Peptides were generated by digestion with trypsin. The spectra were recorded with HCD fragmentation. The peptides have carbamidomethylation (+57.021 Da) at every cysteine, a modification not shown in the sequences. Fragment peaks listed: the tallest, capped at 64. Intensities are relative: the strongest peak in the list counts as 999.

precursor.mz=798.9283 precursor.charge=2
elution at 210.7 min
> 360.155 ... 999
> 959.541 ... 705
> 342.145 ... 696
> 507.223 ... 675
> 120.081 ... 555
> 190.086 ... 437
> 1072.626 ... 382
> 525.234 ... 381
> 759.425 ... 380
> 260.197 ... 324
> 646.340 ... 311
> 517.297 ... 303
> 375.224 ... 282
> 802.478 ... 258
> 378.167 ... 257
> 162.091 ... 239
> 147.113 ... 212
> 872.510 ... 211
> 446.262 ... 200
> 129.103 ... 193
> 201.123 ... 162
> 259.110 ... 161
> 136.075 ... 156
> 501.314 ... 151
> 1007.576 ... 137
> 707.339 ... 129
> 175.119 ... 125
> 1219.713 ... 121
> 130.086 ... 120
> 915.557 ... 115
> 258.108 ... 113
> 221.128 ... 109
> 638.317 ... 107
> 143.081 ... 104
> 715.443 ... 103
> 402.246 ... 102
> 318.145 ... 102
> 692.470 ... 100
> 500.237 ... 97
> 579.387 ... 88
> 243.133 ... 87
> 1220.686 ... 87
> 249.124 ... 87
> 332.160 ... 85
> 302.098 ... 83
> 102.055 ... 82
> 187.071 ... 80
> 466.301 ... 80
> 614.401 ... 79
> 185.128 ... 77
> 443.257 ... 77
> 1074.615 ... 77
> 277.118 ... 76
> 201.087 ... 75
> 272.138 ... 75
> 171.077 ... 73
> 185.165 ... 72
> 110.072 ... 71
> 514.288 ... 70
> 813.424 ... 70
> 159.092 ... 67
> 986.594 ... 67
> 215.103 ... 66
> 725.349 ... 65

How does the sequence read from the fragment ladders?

From precursor m/z 798.9283 and charge 2+, the neutral mass comes to 1595.842 Da.

y series, C-terminal end first, starting from the mass of water plus a proton (19.018):
y1 147.113: +128.095 = K
y2 260.197: +113.084 = L/I
y3 375.224: +115.027 = D
y4 446.262: +71.038 = A
y5 517.297: +71.035 = A
y6 646.340: +129.043 = E
y7 759.425: +113.085 = L/I
y8 872.510: +113.085 = L/I
y9 959.541: +87.031 = S
y10 1072.626: +113.085 = L/I
Remainder from the last y ion to MH+: 524.22 = a stretch that the mass alone does not identify

Reading the b ions from the N-terminus, with a proton (1.007) as the start:
b1 190.086: +189.079 = F with the terminal +42.01
b2 277.118: +87.032 = S
b3 378.167: +101.049 = T
b4 525.234: +147.067 = F
b5 638.317: +113.083 = L/I
b6 725.349: +87.032 = S

The spectrum matches (+42.01)-FSTFLSLLEAADLK, whose calculated mass is 1595.845 Da. Note that the steps do not separate L from I.

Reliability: 0.99
Peak annotations:
y(1) +K: 147.11
y(2) +L: 260.20
y(3) +D: 375.22
y(4) +A: 446.26
y(5) +A: 517.30
y(6) +E: 646.34
y(7) +L: 759.43
y(8) +L: 872.51
y(9) +S: 959.54
y(10) +L: 1072.63
b(1) +(+42.01)-F: 190.09
b(2) +S: 277.12
b(3) +T: 378.17
b(4) +F: 525.23
b(5) +L: 638.32
b(6) +S: 725.35
y(1)-H2O: 129.10
y(1)-NH3: 130.09
b(2)-H2O: 259.11
b(3)-H2O: 360.16
b(4)-H2O: 507.22
b(6)-H2O: 707.34
a(1): 162.09
a(2): 249.12
AA internal: 143.08
AD internal: 187.07
EA internal: 201.09
LS internal: 201.12
LE internal: 243.13
AAD internal: 258.11
imm E: 102.06
imm F: 120.08